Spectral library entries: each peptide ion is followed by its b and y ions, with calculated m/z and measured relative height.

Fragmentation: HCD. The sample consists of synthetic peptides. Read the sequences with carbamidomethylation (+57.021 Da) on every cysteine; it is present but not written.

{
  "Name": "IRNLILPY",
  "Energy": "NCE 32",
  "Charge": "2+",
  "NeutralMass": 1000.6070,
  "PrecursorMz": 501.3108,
  "peaks": [[182.081, 2, "y(1)"], [249.163, 1, "b(4) 2+"], [270.192, 1, "b(2)"], [279.134, 100, "y(2)"], [384.235, 2, "b(3)"], [392.218, 4, "y(3)"], [497.319, 12, "b(4)"], [610.404, 34, "b(5)"], [723.488, 77, "b(6)"]]
}

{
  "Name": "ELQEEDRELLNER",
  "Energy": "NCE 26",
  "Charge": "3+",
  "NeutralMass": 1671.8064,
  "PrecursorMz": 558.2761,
  "peaks": [[175.119, 4, "y(1)"], [243.134, 6, "b(2)"], [266.148, 3, "y(4) 2+"], [304.162, 2, "y(2)"], [322.690, 1, "y(5) 2+"], [371.193, 2, "b(3)"], [418.204, 18, "y(3)"], [465.262, 7, "y(7) 2+"], [522.775, 25, "y(8) 2+"], [531.289, 27, "y(4)"], [587.297, 41, "y(9) 2+"], [644.373, 6, "y(5)"], [651.818, 100, "y(10) 2+"], [715.847, 70, "y(11) 2+"], [772.389, 4, "y(12) 2+"], [773.415, 2, "y(6)"]]
}

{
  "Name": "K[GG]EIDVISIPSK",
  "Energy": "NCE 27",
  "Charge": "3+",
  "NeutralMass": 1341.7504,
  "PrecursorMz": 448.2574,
  "peaks": [[147.113, 7, "y(1)"], [234.145, 8, "y(2)"], [300.653, 2, "b(4) 2+"], [322.703, 4, "y(6) 2+"], [331.198, 100, "y(3)"], [372.188, 9, "b(2)"], [444.282, 11, "y(4)"], [450.245, 2, "b(7) 2+"], [485.272, 7, "b(3)"], [531.314, 81, "y(5)"], [600.299, 33, "b(4)"], [644.398, 22, "y(6)"], [699.367, 89, "b(5)"], [743.466, 3, "y(7)"], [812.451, 5, "b(6)"], [858.493, 2, "y(8)"], [899.483, 4, "b(7)"]]
}

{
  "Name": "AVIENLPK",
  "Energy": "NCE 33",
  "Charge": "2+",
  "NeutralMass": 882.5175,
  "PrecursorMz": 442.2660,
  "peaks": [[147.113, 35, "y(1)"], [171.113, 93, "b(2)"], [244.166, 100, "y(2)"], [284.197, 2, "b(3)"], [357.250, 7, "y(3)"], [471.293, 21, "y(4)"], [600.335, 46, "y(5)"], [713.419, 88, "y(6)"], [812.488, 2, "y(7)"]]
}

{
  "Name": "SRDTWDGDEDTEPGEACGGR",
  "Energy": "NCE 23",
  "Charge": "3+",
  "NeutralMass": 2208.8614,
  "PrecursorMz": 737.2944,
  "peaks": [[289.162, 3, "y(3)"], [402.177, 100, "y(8) 2+"], [449.193, 4, "y(4)"], [460.215, 1, "b(4)"], [466.698, 3, "y(9) 2+"], [467.188, 2, "b(8) 2+"], [517.222, 1, "y(10) 2+"], [520.230, 8, "y(5)"], [531.710, 3, "b(9) 2+"], [589.223, 5, "b(10) 2+"], [639.747, 19, "b(11) 2+"], [646.294, 6, "b(5)"], [649.272, 2, "y(6)"], [704.268, 30, "b(12) 2+"], [706.294, 6, "y(7)"], [725.281, 4, "y(14) 2+"], [752.795, 2, "b(13) 2+"], [761.321, 5, "b(6)"], [803.346, 99, "y(8)"], [818.343, 1, "b(7)"], [845.827, 4, "b(15) 2+"], [881.345, 2, "b(16) 2+"], [932.389, 6, "y(9)"], [933.370, 6, "b(8)"], [1033.437, 2, "y(10)"], [1062.412, 5, "b(9)"], [1148.464, 2, "y(11)"], [1177.439, 6, "b(10)"], [1278.487, 4, "b(11)"], [1407.530, 21, "b(12)"]]
}

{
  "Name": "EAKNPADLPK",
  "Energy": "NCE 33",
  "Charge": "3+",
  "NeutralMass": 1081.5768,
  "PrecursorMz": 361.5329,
  "peaks": [[147.113, 21, "y(1)"], [244.166, 100, "y(2)"], [320.687, 4, "y(6) 2+"], [329.182, 3, "b(3)"], [357.250, 10, "y(3)"], [443.225, 14, "b(4)"], [472.277, 20, "y(4)"], [543.314, 8, "y(5)"], [640.366, 3, "y(6)"]]
}

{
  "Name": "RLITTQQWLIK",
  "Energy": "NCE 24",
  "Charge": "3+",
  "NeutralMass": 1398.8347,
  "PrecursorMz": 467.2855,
  "peaks": [[147.113, 48, "y(1)"], [242.666, 4, "b(4) 2+"], [260.197, 32, "y(2)"], [270.192, 21, "b(2)"], [373.281, 19, "y(3)"], [383.277, 59, "b(3)"], [408.242, 7, "y(6) 2+"], [421.248, 6, "b(7) 2+"], [458.766, 30, "y(7) 2+"], [484.324, 63, "b(4)"], [514.288, 15, "b(8) 2+"], [559.360, 55, "y(4)"], [570.830, 5, "b(9) 2+"], [585.372, 47, "b(5)"], [687.419, 100, "y(5)"], [713.430, 24, "b(6)"], [815.477, 49, "y(6)"], [841.489, 24, "b(7)"], [916.525, 11, "y(7)"], [1027.568, 10, "b(8)"], [1140.652, 9, "b(9)"]]
}

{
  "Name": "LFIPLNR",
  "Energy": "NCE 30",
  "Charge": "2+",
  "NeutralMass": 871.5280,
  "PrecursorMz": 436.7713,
  "peaks": [[175.119, 5, "y(1)"], [250.153, 11, "y(4) 2+"], [261.160, 43, "b(2)"], [306.695, 2, "y(5) 2+"], [402.246, 3, "y(3)"], [499.299, 100, "y(4)"], [612.383, 35, "y(5)"], [759.451, 8, "y(6)"]]
}

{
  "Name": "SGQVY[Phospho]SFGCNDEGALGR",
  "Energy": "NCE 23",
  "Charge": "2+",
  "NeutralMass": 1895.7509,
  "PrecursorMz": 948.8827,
  "peaks": [[175.119, 5, "y(1)"], [232.140, 37, "y(2)"], [273.119, 38, "b(3)"], [345.224, 22, "y(3)"], [372.188, 32, "b(4)"], [416.262, 4, "y(4)"], [473.283, 28, "y(5)"], [602.326, 15, "y(6)"], [615.217, 40, "b(5)"], [702.249, 11, "b(6)"], [717.353, 13, "y(7)"], [763.292, 5, "y(13) 2+"], [812.827, 31, "y(14) 2+"], [831.396, 12, "y(8)"], [849.318, 22, "b(7)"], [876.856, 18, "y(15) 2+"], [906.339, 3, "b(8)"], [991.426, 21, "y(9)"], [1048.448, 100, "y(10)"], [1180.413, 3, "b(10)"], [1195.516, 41, "y(11)"], [1282.548, 84, "y(12)"], [1295.440, 5, "b(11)"], [1424.482, 5, "b(12)"], [1525.578, 57, "y(13)"], [1552.541, 5, "b(14)"], [1624.646, 4, "y(14)"], [1665.625, 10, "b(15)"]]
}

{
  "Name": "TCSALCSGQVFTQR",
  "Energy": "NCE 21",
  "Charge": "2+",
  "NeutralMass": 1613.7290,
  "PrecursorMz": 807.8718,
  "peaks": [[175.119, 14, "y(1)"], [262.086, 38, "b(2)"], [303.178, 15, "y(2)"], [349.118, 16, "b(3)"], [404.225, 45, "y(3)"], [420.155, 30, "b(4)"], [533.239, 36, "b(5)"], [551.294, 60, "y(4)"], [650.362, 23, "y(5)"], [677.333, 17, "y(12) 2+"], [693.269, 18, "b(6)"], [757.348, 7, "y(13) 2+"], [778.421, 8, "y(6)"], [780.302, 11, "b(7)"], [835.442, 38, "y(7)"], [922.474, 66, "y(8)"], [965.382, 14, "b(9)"], [1064.450, 37, "b(10)"], [1082.505, 100, "y(9)"], [1195.589, 42, "y(10)"], [1211.518, 14, "b(11)"], [1266.626, 19, "y(11)"], [1312.566, 3, "b(12)"], [1353.658, 30, "y(12)"]]
}